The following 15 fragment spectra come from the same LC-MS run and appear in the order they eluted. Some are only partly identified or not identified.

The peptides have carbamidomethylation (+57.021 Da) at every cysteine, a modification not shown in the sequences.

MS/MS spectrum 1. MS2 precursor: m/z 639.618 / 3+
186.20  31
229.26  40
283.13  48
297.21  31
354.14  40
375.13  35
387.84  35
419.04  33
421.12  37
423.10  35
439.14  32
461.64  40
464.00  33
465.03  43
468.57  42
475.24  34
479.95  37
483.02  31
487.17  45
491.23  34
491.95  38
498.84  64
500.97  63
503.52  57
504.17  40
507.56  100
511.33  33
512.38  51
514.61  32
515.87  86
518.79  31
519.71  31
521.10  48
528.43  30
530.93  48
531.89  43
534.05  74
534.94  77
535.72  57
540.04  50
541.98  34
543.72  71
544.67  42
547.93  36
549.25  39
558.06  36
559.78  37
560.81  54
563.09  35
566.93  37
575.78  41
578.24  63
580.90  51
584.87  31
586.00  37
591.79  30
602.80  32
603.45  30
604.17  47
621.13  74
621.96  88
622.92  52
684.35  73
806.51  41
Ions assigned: 584.87 b13²⁺, 621.13 y5, 684.35 b7, 806.51 y7
Likeliest peptide: GQGQQGQGGGQQGQNM(+15.99)GQR [favoured, 65%]

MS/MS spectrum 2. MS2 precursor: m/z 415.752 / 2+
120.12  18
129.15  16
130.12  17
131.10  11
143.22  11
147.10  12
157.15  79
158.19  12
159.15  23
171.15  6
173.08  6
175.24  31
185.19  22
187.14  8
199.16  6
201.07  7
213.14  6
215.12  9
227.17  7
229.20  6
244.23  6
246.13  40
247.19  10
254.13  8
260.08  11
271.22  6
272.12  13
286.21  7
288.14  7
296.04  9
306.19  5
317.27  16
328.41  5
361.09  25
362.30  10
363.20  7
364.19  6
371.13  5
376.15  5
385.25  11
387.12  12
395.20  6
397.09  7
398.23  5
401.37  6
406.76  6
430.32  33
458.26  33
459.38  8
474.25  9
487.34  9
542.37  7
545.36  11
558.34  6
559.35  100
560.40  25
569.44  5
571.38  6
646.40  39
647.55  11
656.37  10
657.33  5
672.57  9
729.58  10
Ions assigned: 129.15 y1-H2O, 130.12 y1-NH3, 147.10 y1, 157.15 a2, 185.19 b2, 260.08 y2, 286.21 b3, 317.27 y3, 401.37 b4, 406.76 precursor-H2O²⁺, 430.32 y4, 545.36 y5, 571.38 b6, 646.40 y6, 647.55 y6 isotope, 656.37 a7
Likeliest peptide: ALTDLGLK [probable, 90%]

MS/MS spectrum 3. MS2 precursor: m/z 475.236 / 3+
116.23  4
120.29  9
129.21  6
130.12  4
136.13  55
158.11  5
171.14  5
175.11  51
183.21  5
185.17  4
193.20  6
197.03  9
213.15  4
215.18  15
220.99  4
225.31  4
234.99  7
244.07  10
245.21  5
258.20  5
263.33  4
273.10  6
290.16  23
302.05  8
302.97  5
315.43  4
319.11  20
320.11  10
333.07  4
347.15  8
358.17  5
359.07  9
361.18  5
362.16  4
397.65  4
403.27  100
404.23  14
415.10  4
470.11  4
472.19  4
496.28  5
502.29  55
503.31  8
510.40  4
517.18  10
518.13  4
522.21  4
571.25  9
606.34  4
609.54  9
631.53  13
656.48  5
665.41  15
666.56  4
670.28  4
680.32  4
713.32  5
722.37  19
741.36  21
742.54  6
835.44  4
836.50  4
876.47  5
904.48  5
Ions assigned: nothing assigned
Likeliest peptide: no peptide assigned

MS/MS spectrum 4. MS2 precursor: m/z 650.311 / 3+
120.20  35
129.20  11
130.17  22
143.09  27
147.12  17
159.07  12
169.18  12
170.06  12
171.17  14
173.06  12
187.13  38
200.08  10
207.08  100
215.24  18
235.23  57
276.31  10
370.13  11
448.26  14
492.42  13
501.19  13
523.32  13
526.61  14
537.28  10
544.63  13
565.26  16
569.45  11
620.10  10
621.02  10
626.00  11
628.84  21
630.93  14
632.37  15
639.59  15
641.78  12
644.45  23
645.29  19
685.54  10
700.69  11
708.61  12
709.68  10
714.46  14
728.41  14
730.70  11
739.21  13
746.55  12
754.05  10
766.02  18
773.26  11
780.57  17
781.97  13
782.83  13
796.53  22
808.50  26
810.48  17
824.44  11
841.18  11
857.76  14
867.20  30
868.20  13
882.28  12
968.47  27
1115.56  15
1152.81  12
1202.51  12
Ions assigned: nothing assigned
Likeliest peptide: unassigned

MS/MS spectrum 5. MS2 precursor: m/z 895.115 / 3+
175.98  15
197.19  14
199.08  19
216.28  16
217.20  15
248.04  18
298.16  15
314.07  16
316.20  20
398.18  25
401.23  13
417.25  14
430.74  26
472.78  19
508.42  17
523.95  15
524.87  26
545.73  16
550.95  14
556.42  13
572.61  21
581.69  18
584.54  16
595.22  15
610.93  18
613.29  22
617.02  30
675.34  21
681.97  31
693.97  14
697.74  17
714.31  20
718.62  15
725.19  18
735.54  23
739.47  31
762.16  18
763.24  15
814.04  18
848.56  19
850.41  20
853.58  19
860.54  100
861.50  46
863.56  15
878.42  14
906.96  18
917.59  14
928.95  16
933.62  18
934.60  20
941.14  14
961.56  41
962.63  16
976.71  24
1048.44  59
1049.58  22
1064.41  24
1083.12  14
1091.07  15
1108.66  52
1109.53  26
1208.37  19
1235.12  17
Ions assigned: 248.04 y2, 508.42 b4, 524.87 b9²⁺, 581.69 b10²⁺, 617.02 b11²⁺, 860.54 y8, 933.62 b8, 961.56 y9, 962.63 y9 isotope, 1048.44 b9, 1049.58 b9 isotope, 1108.66 y10, 1109.53 y10 isotope
Likeliest peptide: WAIHPSQIDLANEVFTPSEAEVTK with an M+1 precursor [probable, 90%]

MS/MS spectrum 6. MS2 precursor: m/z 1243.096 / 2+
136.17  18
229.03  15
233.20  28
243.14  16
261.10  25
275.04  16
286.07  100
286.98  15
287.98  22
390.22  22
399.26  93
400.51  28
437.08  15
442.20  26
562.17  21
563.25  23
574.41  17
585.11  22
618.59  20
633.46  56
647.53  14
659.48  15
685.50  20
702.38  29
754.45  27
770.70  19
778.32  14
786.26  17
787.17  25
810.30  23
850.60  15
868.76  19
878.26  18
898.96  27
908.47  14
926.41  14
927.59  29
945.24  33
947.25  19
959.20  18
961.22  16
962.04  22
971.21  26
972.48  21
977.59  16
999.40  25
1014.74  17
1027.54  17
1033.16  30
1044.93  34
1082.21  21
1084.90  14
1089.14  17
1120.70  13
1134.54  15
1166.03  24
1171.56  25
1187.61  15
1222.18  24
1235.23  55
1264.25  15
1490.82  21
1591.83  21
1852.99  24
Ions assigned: nothing assigned
Likeliest peptide: no confident match

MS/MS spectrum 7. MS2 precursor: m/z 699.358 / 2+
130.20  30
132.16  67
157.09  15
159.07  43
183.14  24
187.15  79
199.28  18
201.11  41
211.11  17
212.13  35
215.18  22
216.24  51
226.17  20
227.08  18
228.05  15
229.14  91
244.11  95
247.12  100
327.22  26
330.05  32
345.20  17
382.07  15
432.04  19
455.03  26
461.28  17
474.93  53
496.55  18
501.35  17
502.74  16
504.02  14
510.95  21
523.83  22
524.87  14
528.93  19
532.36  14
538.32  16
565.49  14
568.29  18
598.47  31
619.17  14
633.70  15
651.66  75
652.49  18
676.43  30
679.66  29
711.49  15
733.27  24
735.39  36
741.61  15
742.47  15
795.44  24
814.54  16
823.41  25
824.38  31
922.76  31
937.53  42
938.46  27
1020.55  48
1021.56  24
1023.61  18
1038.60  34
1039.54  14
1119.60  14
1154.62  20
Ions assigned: 132.16 y1, 159.07 imm. W, 216.24 a2, 226.17 b2-H2O, 244.11 b2, 247.12 y2, 327.22 b3-H2O, 345.20 b3, 461.28 y4, 824.38 b8, 937.53 b9, 938.46 b9 isotope, 1020.55 b10-H2O, 1021.56 b10-H2O isotope, 1038.60 b10, 1039.54 b10 isotope, 1154.62 y11
Likeliest peptide: GWTVAHDGLTLDL [secure, 98%]

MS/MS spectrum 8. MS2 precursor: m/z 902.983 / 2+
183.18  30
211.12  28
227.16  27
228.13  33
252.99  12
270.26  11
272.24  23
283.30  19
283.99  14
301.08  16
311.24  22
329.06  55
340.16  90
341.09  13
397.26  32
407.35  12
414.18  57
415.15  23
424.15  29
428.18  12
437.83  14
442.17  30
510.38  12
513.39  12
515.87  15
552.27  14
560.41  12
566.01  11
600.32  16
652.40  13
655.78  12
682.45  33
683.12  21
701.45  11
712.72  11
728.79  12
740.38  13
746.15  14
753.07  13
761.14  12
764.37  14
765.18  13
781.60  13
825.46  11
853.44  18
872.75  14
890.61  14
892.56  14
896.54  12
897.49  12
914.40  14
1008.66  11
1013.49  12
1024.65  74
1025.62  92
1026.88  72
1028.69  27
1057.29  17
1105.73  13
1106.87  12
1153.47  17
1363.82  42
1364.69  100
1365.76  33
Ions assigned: 228.13 y2-H2O, 272.24 b3, 311.24 b4-H2O, 329.06 b4, 442.17 b5, 560.41 y6, 652.40 b7, 682.45 y13²⁺, 764.37 y8, 781.60 b8, 1024.65 y10, 1153.47 y11, 1363.82 y13
Likeliest peptide: TGLGLPLEPYGFSGAVAR [probable, 90%]

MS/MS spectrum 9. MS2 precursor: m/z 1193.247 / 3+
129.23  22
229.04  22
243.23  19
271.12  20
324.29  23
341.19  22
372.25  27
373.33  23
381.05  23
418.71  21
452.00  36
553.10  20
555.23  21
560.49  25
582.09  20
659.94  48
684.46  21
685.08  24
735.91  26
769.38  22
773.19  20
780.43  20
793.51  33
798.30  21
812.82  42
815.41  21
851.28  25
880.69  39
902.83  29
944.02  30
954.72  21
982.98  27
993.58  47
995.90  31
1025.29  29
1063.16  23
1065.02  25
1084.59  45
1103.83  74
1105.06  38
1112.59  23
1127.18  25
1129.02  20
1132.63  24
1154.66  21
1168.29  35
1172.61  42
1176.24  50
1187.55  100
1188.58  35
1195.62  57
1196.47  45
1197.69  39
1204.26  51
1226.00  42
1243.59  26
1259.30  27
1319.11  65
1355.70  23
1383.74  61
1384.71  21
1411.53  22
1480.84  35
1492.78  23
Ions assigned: nothing assigned
Likeliest peptide: none found

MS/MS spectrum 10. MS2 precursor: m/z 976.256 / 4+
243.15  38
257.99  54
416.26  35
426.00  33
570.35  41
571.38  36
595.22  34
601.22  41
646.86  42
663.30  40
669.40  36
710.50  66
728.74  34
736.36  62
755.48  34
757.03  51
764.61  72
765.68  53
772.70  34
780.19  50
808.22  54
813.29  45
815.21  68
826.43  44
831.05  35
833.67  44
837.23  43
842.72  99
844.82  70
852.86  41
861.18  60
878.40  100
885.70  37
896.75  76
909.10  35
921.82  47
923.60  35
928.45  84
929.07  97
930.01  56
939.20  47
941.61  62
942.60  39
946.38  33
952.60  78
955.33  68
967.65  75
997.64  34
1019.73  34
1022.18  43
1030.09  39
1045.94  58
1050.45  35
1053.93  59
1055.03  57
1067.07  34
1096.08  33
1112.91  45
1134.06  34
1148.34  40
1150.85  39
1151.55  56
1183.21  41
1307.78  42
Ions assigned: nothing assigned
Likeliest peptide: none found

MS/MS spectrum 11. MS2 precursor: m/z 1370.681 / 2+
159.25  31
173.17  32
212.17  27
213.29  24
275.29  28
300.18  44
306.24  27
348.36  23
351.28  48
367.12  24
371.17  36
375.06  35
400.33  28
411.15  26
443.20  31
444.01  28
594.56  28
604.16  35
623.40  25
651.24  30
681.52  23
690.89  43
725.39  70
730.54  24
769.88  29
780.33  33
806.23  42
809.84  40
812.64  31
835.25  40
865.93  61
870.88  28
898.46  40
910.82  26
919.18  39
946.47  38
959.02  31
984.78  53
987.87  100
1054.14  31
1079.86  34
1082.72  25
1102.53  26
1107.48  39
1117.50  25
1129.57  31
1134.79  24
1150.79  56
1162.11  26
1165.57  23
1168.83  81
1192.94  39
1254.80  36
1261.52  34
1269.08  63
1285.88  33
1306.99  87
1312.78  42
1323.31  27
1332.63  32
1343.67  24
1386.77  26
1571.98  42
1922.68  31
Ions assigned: nothing assigned
Likeliest peptide: unassigned

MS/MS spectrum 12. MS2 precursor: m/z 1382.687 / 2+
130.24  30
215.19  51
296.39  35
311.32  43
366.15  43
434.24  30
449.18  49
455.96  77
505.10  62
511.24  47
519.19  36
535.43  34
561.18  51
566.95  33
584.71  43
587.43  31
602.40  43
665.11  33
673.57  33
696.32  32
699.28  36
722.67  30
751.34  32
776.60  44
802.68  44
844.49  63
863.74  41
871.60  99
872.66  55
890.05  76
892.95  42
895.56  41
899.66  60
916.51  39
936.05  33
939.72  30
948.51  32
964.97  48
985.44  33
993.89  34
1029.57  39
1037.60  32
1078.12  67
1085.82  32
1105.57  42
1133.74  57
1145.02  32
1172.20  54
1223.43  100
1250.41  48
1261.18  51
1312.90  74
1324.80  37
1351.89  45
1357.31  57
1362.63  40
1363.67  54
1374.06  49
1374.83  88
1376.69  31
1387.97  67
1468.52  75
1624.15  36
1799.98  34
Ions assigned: nothing assigned
Likeliest peptide: none found

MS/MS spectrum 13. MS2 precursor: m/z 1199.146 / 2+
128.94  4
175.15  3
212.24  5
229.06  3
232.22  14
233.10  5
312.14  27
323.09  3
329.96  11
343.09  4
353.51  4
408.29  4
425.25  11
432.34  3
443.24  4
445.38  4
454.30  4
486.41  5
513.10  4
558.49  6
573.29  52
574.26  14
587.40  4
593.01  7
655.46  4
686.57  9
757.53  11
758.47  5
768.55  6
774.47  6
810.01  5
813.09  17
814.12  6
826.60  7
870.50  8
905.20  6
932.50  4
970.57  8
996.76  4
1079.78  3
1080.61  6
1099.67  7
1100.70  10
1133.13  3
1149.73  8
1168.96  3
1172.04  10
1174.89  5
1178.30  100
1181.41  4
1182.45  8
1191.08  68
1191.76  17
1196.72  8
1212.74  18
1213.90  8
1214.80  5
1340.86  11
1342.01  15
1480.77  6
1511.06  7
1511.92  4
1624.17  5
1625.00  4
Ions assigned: nothing assigned
Likeliest peptide: no confident match

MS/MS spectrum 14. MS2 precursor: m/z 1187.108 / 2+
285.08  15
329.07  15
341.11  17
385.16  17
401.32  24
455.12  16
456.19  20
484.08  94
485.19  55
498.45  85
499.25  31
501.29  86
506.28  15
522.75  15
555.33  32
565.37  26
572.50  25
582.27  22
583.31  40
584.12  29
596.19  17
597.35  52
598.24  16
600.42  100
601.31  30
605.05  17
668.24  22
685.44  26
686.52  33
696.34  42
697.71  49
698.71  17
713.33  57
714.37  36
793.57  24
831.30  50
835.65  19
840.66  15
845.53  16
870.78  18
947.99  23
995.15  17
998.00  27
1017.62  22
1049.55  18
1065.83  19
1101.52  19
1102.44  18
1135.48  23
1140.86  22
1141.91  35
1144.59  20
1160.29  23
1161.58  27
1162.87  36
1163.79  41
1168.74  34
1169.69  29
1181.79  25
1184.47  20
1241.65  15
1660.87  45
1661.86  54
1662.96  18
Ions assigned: nothing assigned
Likeliest peptide: unidentified

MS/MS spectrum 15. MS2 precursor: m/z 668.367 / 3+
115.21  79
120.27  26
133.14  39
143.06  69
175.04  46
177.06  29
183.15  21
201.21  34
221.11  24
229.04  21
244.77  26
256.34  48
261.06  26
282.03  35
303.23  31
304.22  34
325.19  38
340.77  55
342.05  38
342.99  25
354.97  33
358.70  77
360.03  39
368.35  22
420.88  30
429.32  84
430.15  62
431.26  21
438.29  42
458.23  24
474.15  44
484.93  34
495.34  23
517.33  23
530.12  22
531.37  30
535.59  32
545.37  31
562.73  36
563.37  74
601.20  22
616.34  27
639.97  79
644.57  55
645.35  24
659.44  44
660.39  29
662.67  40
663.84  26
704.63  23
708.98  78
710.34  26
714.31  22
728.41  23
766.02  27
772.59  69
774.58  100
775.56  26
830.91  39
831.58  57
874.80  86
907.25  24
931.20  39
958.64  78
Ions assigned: nothing assigned
Likeliest peptide: unidentified

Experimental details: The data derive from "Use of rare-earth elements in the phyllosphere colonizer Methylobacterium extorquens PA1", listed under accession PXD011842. Organism: Methylorubrum extorquens PA1. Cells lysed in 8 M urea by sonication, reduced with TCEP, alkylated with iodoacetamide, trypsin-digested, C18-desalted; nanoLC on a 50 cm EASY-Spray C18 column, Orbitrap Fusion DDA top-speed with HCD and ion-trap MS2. The digesting enzyme was trypsin. These are HCD spectra acquired on Orbitrap Fusion. Fragment m/z values are accurate only to about 0.5.